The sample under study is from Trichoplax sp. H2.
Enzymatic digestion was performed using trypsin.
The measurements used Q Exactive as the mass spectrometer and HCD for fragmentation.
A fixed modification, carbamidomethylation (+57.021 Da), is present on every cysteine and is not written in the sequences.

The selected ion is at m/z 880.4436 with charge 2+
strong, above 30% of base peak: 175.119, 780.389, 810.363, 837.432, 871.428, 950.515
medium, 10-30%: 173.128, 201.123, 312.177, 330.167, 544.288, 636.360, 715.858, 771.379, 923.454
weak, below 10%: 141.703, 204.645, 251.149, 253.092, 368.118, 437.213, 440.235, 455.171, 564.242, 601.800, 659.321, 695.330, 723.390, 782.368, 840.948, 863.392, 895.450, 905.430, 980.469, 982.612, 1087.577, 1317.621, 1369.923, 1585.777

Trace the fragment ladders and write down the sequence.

Precursor m/z 880.4436, charge 2+, neutral mass 1758.873 Da.

y series, C-terminal end first, starting from the mass of water plus a proton (19.018):
y1 175.119: +156.101 = R
y2 312.177: +137.058 = H
y3 440.235: +128.058 = Q
y5 636.360: +196.125 = a gap (could be P + V, in either order)
y6 723.390: +87.030 = S
y(n) 837.432: +114.042 = perhaps N, or G + G
y(n) 950.515: +113.083 = L/I
y(n) 1087.577: +137.062 = H
y(n) 1317.621: +230.044 = perhaps D + D
Subtracting the last y ion from MH+: 442.26 = a stretch of undetermined residues

b series | from N-terminus | start H+ (1.007):
b2 201.123: +200.116 = a gap (could be L/I + S, or T + V, in either order)
b3 330.167: +129.044 = E
b(n) 810.363: +480.196 = a stretch of undetermined residues
b(n) 923.454: +113.091 = L/I
b(n) 980.469: +57.015 = G
b(n) 1585.777: +605.308 = a stretch of undetermined residues
Final b -> MH+ less water: 156.09 = R

Joining the ladders at b 330.167 and y 1317.621: 113.10 = L/I
Joining the ladders at b 980.469 and y 723.390: 57.03 = G

Reading, N- to C-terminus: {200.116}EL{230.044}HLGGS{196.125}QHR (unresolved stretches are given as masses). Leu and Ile weigh the same, so both are written L.

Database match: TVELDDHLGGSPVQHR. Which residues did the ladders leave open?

- TV: calculated 200.116, observed 200.116
- DD: calculated 230.054, observed 230.044
- PV: calculated 196.121, observed 196.125
Total: 1758.865 Da calculated, 1758.873 Da from the precursor.

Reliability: firm
Assignments: a2 at 173.128 | y1 at 175.119 | b2 at 201.123 | HL internal at 251.149 | DH internal at 253.092 | y2 at 312.177 | b3 at 330.167 | DDH internal at 368.118 | y3 at 440.235 | y10^2 at 544.288 | y11^2 at 601.800 | y5 at 636.360 | y12^2 at 659.321 | y13^2 at 715.858 | y6 at 723.390 | y14-18^2 at 771.379 | y14^2 at 780.389 | a7 at 782.368 | b7 at 810.363 | y8 at 837.432 | precursor-18^2 at 871.428 | a8 at 895.450 | b8-18 at 905.430 | b8 at 923.454 | y9 at 950.515 | b9 at 980.469 | y10 at 1087.577 | y12 at 1317.621 | b15 at 1585.777